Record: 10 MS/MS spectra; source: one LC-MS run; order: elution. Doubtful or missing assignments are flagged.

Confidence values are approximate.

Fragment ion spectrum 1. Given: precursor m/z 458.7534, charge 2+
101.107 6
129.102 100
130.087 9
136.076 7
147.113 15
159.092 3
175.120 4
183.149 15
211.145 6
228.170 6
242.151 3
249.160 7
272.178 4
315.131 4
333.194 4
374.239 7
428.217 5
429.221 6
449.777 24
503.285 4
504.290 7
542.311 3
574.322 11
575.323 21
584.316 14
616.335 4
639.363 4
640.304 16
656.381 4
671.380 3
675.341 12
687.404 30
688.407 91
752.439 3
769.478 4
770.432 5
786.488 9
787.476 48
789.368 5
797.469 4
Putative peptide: NEALRASR (40%)
What each peak is:
175.120 → y1
315.131 → b3
333.194 → y3
428.217 → b4
584.316 → b5
656.381 → y6-NH3

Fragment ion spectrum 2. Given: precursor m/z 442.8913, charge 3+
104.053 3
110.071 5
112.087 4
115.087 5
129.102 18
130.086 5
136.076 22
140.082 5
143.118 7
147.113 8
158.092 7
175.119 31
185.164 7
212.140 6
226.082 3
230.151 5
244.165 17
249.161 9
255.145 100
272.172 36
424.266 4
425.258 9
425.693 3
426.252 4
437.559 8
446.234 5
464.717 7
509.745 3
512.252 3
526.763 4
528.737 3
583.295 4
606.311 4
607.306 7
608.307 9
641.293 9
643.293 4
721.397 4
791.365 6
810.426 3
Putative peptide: IVWHNTTNEGR (70%)
What each peak is:
110.071 → imm H
112.087 → imm R-NH3
158.092 → y1-NH3
175.119 → y1
185.164 → a2
464.717 → y8++
791.365 → y7

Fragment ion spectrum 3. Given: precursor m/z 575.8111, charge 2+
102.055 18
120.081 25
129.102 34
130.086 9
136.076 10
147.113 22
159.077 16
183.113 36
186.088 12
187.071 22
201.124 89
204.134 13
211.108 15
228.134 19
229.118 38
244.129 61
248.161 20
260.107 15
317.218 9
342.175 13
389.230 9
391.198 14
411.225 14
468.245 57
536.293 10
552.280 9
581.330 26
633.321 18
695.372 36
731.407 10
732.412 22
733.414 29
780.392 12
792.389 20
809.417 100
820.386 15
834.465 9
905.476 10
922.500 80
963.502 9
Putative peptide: EVINNIGYTK (99%)
Mods: none
Calculated monoisotopic mass: 1149.6030 Da
Precursor mass error: +4.0 ppm
Share of listed intensity explained: 64%
Backbone bonds with an ion: 8 of 9
Protein: S-adenosylmethionine synthase (metK, F0RD84)
Location: 70-79
What each peak is:
102.055 → a1
129.102 → y1-H2O
130.086 → y1-NH3
136.076 → imm Y
147.113 → y1
201.124 → a2
211.108 → b2-H2O
228.134 → internal IN
229.118 → b2
248.161 → y2
342.175 → internal INN
411.225 → y3
468.245 → y4
552.280 → b5-H2O
581.330 → y5
695.372 → y6
792.389 → y7-NH3
809.417 → y7
905.476 → y8-NH3
922.500 → y8

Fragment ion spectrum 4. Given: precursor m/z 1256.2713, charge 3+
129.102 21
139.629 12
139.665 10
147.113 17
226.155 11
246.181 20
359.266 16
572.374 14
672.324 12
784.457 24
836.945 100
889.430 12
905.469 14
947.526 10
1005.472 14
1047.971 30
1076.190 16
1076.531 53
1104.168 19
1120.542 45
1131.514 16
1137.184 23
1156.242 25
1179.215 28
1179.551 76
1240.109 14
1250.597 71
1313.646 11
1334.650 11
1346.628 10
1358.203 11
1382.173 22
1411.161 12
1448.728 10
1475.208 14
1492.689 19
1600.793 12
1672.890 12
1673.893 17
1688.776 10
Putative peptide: not identified

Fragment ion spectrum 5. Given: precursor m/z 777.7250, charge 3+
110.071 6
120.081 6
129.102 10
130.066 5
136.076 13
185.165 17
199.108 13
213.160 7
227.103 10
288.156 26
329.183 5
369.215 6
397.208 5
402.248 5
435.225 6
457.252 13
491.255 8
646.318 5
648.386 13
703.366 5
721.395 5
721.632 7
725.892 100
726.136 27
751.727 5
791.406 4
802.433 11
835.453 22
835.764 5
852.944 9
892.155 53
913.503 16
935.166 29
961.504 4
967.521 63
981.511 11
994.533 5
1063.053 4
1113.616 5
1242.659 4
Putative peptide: GKPWQYENLYAPFDFSIQK (40%)
What each peak is:
120.081 → imm F
129.102 → y1-H2O
136.076 → imm Y
491.255 → y8++
981.511 → y8

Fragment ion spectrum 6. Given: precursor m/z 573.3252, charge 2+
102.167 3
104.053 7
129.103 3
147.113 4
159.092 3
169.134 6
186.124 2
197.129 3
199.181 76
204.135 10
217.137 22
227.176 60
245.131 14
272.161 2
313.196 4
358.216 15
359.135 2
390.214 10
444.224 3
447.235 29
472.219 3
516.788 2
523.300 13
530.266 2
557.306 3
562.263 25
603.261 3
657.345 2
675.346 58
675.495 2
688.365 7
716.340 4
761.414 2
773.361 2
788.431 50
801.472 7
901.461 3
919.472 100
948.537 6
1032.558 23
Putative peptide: unidentified

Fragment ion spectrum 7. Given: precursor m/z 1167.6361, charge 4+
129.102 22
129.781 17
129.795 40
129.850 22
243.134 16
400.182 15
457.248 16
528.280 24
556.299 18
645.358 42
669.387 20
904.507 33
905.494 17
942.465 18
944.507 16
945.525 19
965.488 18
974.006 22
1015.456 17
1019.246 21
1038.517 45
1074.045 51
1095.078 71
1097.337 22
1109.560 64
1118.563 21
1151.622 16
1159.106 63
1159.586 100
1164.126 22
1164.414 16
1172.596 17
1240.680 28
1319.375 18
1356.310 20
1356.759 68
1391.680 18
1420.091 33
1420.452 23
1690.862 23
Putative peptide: none found

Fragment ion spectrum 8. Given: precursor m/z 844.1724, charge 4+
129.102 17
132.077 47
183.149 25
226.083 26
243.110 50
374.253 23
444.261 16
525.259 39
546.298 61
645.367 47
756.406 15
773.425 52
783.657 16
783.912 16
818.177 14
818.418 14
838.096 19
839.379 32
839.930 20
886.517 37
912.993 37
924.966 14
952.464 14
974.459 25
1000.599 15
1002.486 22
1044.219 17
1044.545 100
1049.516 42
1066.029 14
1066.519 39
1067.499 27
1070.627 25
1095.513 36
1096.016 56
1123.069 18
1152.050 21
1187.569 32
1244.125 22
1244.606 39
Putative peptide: unknown

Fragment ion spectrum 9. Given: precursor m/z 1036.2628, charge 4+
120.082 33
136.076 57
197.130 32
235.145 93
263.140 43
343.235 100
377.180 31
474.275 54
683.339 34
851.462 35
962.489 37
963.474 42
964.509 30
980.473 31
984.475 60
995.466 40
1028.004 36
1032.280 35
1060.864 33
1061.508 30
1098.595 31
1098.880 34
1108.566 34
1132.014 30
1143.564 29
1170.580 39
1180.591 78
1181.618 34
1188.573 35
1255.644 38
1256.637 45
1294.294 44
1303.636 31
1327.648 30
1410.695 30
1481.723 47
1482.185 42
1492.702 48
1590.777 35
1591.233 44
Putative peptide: not identified

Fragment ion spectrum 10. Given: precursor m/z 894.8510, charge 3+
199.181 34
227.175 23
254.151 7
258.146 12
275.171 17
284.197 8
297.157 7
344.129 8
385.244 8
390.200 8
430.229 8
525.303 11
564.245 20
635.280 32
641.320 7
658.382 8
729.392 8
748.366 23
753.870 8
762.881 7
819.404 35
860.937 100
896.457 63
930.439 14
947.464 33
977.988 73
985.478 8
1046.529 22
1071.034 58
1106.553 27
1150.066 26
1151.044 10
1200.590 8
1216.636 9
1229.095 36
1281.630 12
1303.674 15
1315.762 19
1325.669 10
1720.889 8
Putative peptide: no confident match

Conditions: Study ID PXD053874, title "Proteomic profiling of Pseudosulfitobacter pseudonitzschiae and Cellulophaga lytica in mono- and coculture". Species in the dataset: Cellulophaga lytica and Pseudosulfitobacter pseudonitzschiae. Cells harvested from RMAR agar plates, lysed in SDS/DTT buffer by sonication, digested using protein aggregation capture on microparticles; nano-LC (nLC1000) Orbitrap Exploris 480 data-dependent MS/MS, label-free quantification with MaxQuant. Sample details: material: cells from agar colonies; medium: RMAR agar (1.2% agar). Proteins were digested with trypsin. Precursors were fragmented using HCD; instrument: Orbitrap Exploris 480.